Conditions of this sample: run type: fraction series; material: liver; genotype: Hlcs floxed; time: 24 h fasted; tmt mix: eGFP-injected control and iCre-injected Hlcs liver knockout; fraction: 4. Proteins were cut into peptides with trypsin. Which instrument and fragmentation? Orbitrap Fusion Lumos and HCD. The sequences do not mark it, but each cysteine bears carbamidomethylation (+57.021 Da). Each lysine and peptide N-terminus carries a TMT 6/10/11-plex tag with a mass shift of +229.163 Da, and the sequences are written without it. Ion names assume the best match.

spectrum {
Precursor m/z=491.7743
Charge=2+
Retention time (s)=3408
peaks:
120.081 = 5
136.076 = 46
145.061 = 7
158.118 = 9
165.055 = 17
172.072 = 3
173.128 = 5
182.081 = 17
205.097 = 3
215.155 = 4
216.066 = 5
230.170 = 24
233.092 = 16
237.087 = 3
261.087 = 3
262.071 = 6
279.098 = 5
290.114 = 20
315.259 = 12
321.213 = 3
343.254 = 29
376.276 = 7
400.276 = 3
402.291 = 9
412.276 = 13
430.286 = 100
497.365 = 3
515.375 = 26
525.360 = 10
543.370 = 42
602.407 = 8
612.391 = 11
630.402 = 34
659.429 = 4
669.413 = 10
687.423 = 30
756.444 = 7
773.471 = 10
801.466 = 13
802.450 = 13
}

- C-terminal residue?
  That is tyrosine (Y).

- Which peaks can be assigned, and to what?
  430.286 b2; 136.076 imm(Y); 543.370 b3; 630.402 b4; 687.423 b5; 343.254 b1; 515.375 a3; 230.170 whole tag; 182.081 y1; 801.466 b6; 412.276 b2-H2O; 315.259 a1; 612.391 b4-H2O; 669.413 b5-H2O; 773.471 a6; 525.360 b3-H2O; 402.291 a2; 602.407 a4; 145.061 int SG; 279.098 y2-NH3; 659.429 a5; 172.072 int GN

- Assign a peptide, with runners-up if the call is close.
  - LSISGNY, 0.99

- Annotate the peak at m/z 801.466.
  The peak at m/z 801.466 is the ion b6, which here means the first 6 residues (LSISGN), charge 1+.

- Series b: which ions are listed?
  b1, b2, b3, b4, b5 and b6.

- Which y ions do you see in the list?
  y1.